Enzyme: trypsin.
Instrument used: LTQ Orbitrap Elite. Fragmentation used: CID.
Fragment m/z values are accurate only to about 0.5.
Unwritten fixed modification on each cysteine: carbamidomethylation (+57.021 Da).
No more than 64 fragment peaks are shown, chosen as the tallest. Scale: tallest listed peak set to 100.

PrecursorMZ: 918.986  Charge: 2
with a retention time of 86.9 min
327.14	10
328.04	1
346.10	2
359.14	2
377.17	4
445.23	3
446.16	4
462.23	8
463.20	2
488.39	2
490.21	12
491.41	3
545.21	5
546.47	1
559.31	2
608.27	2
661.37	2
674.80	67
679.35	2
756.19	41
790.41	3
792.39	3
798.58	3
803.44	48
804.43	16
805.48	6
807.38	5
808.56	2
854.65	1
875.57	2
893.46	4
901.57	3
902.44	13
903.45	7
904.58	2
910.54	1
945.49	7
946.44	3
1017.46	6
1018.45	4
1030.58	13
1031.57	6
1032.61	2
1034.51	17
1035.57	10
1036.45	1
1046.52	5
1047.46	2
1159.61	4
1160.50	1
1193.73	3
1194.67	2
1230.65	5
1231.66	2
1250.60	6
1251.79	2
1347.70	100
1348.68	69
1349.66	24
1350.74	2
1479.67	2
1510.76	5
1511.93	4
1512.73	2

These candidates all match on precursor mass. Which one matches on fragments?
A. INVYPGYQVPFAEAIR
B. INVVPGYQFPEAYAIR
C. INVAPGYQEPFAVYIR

A fits best. Matching b and y ions: 18 for A, 6 for B and 4 for C.

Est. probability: 99%
Peak assignments: y12 1347.70, y12 13C 1348.68, y12(2+) 674.80, y7 803.44, y13(2+) 756.19, b9 1034.51, y7 13C 804.43, y8 902.44, y9 1030.58, b4 490.21, b9 13C 1035.57, b3 327.14, a4 462.23, y8 13C 903.45, b9-NH3 1017.46, y9 13C 1031.57, b7 807.38, y13 1510.76, y13 13C 1511.93, b9-NH3 13C 1018.45, b7-NH3 790.41, y10 1193.73, y3 359.14, b7 13C 808.56, y10 13C 1194.67